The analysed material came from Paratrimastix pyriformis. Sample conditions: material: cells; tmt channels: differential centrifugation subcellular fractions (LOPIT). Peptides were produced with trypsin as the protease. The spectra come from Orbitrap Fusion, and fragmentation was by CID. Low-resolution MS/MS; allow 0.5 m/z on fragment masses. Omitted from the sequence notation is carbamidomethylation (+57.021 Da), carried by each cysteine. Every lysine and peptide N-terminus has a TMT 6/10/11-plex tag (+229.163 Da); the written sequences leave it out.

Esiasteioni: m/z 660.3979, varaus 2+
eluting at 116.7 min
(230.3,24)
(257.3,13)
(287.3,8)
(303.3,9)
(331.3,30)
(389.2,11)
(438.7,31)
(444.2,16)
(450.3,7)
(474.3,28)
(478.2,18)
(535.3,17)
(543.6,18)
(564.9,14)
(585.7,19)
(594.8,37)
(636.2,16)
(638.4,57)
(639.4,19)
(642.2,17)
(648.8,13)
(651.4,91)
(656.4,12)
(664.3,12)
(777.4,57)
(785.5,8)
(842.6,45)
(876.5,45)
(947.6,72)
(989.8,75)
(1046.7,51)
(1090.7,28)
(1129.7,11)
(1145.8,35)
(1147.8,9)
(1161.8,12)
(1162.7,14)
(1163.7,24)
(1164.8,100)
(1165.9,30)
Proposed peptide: TFGELVAVVR, 99%
PTMs: only the fixed ones | Theoretical neutral mass: 1318.7812 Da | Explained intensity: 55% | Bonds covered: 9 of 9 | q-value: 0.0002 | Protein match: Proteasome activator subunit 4 (PAPYR_5487, A0ABQ8UJY1) | Residues: 1004-1013 | Protein's organism: Paratrimastix pyriformis | Observed mass: 1318.781 Da
Peaks accounted for:
y2-17	257.3
a1	303.3
b1	331.3
y4	444.2
a2	450.3
b2	478.2
b3	535.3
y5	543.6
parent-18^2+	651.4
y6	656.4
b4	664.3
b5	777.4
y7	785.5
y8	842.6
b6	876.5
b7	947.6
y9	989.8
b8	1046.7
b9	1145.8